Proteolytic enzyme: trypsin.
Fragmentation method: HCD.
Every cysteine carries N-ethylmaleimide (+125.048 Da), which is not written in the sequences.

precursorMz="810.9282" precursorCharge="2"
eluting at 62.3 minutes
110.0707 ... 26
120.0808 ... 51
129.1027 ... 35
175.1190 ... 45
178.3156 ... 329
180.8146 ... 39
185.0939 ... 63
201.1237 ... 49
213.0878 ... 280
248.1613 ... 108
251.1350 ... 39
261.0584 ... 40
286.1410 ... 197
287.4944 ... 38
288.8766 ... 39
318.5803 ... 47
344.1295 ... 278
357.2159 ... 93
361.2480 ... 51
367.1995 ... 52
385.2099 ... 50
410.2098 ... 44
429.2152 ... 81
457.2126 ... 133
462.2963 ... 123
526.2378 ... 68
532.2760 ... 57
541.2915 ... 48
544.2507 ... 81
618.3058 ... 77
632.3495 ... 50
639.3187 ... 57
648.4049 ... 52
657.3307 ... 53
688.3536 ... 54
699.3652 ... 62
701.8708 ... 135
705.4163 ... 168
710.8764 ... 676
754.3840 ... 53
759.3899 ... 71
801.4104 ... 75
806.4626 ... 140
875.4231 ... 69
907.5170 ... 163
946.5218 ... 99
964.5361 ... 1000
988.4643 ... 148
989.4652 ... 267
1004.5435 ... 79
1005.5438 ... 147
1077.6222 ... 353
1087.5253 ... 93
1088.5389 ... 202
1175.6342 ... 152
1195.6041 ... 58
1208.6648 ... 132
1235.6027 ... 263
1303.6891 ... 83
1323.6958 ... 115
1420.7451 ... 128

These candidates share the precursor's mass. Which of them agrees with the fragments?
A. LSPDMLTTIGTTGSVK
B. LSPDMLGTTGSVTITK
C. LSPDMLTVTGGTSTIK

Final answer: B, LSPDMLGTTGSVTITK. Compare the matched b and y ions: 10 for A, 17 for B and 11 for C.

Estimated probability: 0.99
What each peak is: {"248.1613": "y2", "361.2480": "y3", "462.2963": "y4", "648.4049": "y6", "705.4163": "y7", "806.4626": "y8", "907.5170": "y9", "964.5361": "y10", "1077.6222": "y11", "1208.6648": "y12", "1323.6958": "y13", "1420.7451": "y14", "710.8764": "y14++", "754.3840": "y15++", "201.1237": "b2", "544.2507": "b5", "657.3307": "b6", "129.1027": "y1-H2O", "946.5218": "y10-H2O", "701.8708": "y14-H2O++", "526.2378": "b5-H2O", "639.3187": "b6-H2O", "185.0939": "int SP", "213.0878": "int PD", "344.1295": "int PDM", "457.2126": "int PDML"}